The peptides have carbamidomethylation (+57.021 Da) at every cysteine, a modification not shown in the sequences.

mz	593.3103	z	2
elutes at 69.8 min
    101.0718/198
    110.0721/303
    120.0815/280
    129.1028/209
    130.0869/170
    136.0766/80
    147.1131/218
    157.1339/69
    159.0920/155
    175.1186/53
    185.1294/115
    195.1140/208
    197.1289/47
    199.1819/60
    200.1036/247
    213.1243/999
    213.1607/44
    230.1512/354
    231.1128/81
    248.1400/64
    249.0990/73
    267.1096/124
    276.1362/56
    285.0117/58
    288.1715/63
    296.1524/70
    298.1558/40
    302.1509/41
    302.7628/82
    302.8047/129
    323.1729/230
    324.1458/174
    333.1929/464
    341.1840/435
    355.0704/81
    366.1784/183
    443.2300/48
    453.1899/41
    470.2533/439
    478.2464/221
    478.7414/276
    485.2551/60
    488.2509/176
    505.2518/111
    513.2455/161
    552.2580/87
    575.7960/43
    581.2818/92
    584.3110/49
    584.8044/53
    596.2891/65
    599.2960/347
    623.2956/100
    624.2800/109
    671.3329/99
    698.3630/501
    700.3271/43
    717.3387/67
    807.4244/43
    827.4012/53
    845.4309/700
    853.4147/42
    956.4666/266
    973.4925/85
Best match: [Formyl]-LAQFVEHWK (90%)
Chemical formula: C57H80N14O14 | Calculated monoisotopic mass: 1184.5978 Da | Precursor error: +6.9 ppm | Precursor neutral mass: 1184.606 Da
Ions assigned: y1 +K at 147.1131 | y2 +W at 333.1929 | y3 +H at 470.2533 | y4 +E at 599.2960 | y5 +V at 698.3630 | y6 +F at 845.4309 | y7 +Q at 973.4925 | b2 +[Formyl]-LA at 213.1243 | b3 +Q at 341.1840 | b4 +F at 488.2509 | b7 +VEH at 853.4147 | y1-H2O at 129.1028 | y1-NH3 at 130.0869 | y4-H2O at 581.2818 | y7-NH3 at 956.4666 | y7-H2O^2+ at 478.2464 | y7-NH3^2+ at 478.7414 | b2-H2O at 195.1140 | b3-H2O at 323.1729 | a2 at 185.1294 | AQ internal at 200.1036 | QF-CO internal at 248.1400 | EH-H2O internal at 249.0990 | EH internal at 267.1096 | QF internal at 276.1362 | HW-CO internal at 296.1524 | HW internal at 324.1458 | VEH internal at 366.1784 | EHW internal at 453.1899 | FVEH internal at 513.2455 | VEHW internal at 552.2580 | imm. Q at 101.0718 | imm. H at 110.0721 | imm. F at 120.0815 | imm. W at 159.0920

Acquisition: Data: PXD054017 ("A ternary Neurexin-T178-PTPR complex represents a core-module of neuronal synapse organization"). Organisms in this study: Mus musculus and Rattus norvegicus. The protein sample was treated with trypsin for digestion. For these spectra the fragmentation method was HCD.